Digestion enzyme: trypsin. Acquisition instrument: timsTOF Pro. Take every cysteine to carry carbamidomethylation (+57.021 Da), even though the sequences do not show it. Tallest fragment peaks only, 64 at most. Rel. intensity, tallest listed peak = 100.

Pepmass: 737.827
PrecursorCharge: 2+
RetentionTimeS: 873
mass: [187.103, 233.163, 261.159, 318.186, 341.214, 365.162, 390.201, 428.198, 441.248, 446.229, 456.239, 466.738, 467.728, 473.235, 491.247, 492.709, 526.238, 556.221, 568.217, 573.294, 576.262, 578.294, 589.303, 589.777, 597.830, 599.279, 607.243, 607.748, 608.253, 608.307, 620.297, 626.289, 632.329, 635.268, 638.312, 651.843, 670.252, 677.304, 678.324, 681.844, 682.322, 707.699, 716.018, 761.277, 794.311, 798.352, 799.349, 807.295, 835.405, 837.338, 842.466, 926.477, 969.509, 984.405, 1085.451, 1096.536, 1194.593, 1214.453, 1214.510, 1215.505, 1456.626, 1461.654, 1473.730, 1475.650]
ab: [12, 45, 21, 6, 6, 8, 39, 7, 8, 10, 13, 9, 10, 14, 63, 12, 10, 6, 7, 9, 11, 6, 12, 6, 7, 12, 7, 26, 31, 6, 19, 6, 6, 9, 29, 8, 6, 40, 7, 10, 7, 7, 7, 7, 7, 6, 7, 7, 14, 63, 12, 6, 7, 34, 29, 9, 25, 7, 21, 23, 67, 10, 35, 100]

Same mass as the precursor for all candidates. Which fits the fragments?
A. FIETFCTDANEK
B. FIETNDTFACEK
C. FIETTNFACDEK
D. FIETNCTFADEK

Chosen: A (FIETFCTDANEK).

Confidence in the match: secure
Labelled peaks: 576.262 (y(5)) | 677.304 (y(6)) | 837.338 (y(7)) | 984.405 (y(8)) | 492.709 (y(8)²⁺) | 1214.510 (y(10)) | 607.748 (y(10)²⁺) | 261.159 (b(2)) | 390.201 (b(3)) | 491.247 (b(4)) | 638.312 (b(5)) | 798.352 (b(6)) | 1085.451 (b(9)) | 473.235 (b(4)-H2O) | 620.297 (b(5)-H2O) | 233.163 (a(2)) | 608.253 (y(10)²⁺ M+1) | 1215.505 (y(10) M+1)